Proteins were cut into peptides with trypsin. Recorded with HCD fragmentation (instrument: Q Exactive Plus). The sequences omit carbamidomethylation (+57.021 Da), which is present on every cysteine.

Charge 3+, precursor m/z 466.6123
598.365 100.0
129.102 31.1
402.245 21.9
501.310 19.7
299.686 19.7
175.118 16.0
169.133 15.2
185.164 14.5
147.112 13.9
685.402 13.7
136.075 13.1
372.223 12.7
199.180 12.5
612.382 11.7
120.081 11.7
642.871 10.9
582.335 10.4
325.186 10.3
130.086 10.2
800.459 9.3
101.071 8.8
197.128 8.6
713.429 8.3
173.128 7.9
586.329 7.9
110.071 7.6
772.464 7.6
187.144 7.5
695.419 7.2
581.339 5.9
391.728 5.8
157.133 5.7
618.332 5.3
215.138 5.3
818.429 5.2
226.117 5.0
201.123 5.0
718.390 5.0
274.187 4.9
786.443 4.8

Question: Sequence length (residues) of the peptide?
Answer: The peptide has 12 residues.

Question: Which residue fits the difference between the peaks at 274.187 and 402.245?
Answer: The residue matching the gap of 128.058 is glutamine (Q), residue mass 128.059.

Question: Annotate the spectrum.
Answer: 175.12 is y1 +R | 274.19 is y2 +V | 402.25 is y3 +Q | 501.31 is y4 +V | 598.37 is y5 +P | 299.69 is y5 2+ | 685.40 is y6 +S | 786.44 is y7 +T | 586.33 is y10 2+ +RTQ | 642.87 is y11 2+ +L | 612.38 is b5 | 713.43 is b6 +T | 800.46 is b7 +S | 581.34 is y5-NH3 | 695.42 is b6-H2O | 391.73 is b7-H2O 2+ | 199.18 is a2 | 772.46 is a7 | 169.13 is PV-CO internal | 197.13 is PV internal | 325.19 is PVQ internal | 101.07 is Imm-Q

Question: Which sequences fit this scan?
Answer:
#1 LLRTQTSPVQVR - high, 99%

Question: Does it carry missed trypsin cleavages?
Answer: Number missed: 1, directly after R3.

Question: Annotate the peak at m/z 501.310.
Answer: For m/z 501.310, the assignment is y4: the last 4 residues (VQVR), charge 1+.

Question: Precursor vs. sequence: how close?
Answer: The m/z should be 466.6123 in theory, so the error is 0.0 ppm.